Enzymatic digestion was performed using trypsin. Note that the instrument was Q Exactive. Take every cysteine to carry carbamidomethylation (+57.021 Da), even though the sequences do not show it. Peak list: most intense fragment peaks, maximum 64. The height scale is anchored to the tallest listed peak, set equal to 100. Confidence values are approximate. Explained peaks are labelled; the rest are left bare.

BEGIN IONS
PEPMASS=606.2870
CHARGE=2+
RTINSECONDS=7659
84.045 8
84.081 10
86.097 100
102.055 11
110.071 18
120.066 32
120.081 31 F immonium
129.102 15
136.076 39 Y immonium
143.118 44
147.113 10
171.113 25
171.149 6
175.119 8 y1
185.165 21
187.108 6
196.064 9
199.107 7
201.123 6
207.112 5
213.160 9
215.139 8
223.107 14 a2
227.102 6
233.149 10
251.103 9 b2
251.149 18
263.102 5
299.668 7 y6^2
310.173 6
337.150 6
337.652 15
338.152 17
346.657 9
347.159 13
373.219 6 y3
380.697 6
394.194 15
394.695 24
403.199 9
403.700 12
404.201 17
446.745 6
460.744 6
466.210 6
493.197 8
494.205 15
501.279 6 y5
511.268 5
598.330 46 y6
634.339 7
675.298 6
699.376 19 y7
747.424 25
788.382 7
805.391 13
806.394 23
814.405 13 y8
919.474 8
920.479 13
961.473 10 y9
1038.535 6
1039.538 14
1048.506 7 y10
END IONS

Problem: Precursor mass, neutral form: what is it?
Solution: 1210.559 Da, where the mass equals 2 times (m/z − 1.00728).

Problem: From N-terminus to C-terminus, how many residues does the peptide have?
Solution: Number of residues: 11.

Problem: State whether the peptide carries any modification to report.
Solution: Modifications to report: none.

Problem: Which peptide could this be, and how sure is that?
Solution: YSFDTPGAPTR
Confidence: confident, 99%

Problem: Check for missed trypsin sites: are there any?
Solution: The peptide contains none.

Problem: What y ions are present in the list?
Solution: y1, y3, y5, y6, y7, y8, y9 and y10.